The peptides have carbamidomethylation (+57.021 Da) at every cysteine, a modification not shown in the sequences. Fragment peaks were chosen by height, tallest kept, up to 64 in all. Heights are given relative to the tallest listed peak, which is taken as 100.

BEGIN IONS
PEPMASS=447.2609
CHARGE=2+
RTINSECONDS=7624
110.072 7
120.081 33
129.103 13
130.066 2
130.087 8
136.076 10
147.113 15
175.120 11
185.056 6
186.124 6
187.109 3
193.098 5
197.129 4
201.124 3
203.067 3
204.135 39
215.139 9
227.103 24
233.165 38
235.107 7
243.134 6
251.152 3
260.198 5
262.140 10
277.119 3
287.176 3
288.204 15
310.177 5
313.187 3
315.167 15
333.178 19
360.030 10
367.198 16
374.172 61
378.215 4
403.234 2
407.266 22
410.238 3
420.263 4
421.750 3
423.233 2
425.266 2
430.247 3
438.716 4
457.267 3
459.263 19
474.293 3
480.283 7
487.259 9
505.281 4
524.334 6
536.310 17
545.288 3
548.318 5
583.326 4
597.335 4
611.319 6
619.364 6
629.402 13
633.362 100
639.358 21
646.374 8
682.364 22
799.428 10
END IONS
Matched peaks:
mz,ion
147.113,y1
260.198,y2
407.266,y3
536.310,y4
633.362,y5
487.259,b4
129.103,y1-H2O
130.087,y1-NH3
233.165,a2
459.263,a4
374.172,PEF internal
120.081,imm(F)
Rank 1: FIPEFIK 0.99
Precursor mass error: +1.6 ppm
Explained intensity: 46%
Backbone bonds with an ion: 5 of 6

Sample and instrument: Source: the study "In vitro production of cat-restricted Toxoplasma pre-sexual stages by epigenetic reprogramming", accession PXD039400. The study's record names Homo sapiens and Toxoplasma gondii RH. Recorded for this sample: strain: RH AP2XII-1 mAID / AP2XI-2 mAID; material: infected human foreskin fibroblast cells; genotype: AP2XII-1 and AP2XI-2 conditional double knockdown (auxin-inducible degron); treatment: indole-3-acetic acid (AP2 depletion); time: 48 h; medium: DMEM with 10% fetal bovine serum. Enzyme used for proteolysis: trypsin. Run on Q Exactive HF.